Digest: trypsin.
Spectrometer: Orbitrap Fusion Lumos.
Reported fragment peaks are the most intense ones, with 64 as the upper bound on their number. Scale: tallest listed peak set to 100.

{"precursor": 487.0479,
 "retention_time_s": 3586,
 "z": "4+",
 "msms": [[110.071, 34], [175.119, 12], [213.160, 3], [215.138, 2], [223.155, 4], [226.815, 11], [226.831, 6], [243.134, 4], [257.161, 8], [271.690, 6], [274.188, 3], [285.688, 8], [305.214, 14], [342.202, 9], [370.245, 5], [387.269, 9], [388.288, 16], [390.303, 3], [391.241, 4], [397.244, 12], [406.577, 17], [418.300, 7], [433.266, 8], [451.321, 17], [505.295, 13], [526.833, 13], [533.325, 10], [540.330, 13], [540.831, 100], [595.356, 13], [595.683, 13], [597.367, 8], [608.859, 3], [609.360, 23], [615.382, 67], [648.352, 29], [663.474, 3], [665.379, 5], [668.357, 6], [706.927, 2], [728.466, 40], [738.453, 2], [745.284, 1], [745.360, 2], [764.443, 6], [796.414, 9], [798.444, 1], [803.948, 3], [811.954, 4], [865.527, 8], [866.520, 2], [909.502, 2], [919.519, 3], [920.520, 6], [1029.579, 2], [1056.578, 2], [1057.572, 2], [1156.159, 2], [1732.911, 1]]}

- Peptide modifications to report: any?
  Yes, as follows: a TMTpro tag on the N-terminus, deamidation on N2 and a TMTpro tag on K4.

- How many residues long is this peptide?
  11 amino acid residues.

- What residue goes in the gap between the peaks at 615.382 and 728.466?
  Gap of 113.084 observed, consistent with residue mass 113.084 for leucine or isoleucine (L/I).

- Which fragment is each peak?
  [(175.119, "y1 +R"), (274.188, "y2 +V"), (387.269, "y3 +I"), (615.382, "y5 +EV"), (728.466, "y6 +I"), (865.527, "y7 +H"), (433.266, "y7(2+)"), (706.927, "y9(2+) +DK(tmtpro)"), (764.443, "y10(2+) +N(deam)"), (418.300, "b1 +(tmtpro)-I"), (533.325, "b2 +N(deam)"), (648.352, "b3 +D"), (540.831, "b4(2+) +K(tmtpro)"), (609.360, "b5(2+) +H"), (406.577, "b5(3+)"), (257.161, "y2-NH3"), (370.245, "y3-NH3"), (597.367, "y5-H2O"), (390.303, "a1"), (213.160, "VI internal"), (215.138, "IE-CO internal"), (243.134, "IE internal"), (342.202, "IEV internal"), (110.071, "immonium H"), (305.214, "cleaved tag")]

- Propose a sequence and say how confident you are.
  (tmtpro)-IN(deam)DK(tmtpro)HIEVIVR (99%)